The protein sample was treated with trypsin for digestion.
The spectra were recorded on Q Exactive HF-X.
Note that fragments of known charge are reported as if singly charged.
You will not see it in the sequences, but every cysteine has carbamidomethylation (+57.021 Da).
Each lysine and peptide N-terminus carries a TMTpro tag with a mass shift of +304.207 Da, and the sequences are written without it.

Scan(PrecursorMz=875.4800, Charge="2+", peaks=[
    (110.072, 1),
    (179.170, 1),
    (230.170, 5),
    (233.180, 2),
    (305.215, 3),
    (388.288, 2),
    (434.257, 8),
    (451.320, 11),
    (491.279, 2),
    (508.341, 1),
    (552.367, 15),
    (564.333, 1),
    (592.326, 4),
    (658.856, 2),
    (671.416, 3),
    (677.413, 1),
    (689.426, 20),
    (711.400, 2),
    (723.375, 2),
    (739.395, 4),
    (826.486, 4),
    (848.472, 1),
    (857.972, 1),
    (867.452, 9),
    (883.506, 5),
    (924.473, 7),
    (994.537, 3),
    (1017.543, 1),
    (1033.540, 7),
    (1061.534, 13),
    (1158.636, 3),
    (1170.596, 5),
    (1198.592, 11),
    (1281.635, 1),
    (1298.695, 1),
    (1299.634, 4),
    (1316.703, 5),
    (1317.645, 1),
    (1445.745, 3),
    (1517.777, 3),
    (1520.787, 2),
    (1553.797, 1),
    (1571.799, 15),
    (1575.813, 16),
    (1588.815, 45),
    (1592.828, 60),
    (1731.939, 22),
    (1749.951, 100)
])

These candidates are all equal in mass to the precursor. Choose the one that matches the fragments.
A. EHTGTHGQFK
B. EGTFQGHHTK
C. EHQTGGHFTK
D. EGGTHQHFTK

Selected: B, EGTFQGHHTK. Matched b and y ions stand at 5 for A, 17 for B, 7 for C and 8 for D.

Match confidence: 0.99
Annotated peaks:
451.320,y1
552.367,y2
689.426,y3
826.486,y4
883.506,y5
1158.636,y7
1316.703,y9
658.856,y9++
434.257,b1
491.279,b2
592.326,b3
739.395,b4
867.452,b5
924.473,b6
1061.534,b7
1198.592,b8
1299.634,b9
671.416,y3-H2O
994.537,y6-NH3
1298.695,y9-H2O
1281.635,b9-H2O
564.333,a3
711.400,a4
1033.540,a7
1170.596,a8
1749.951,parent
110.072,immonium H
305.215,intact tag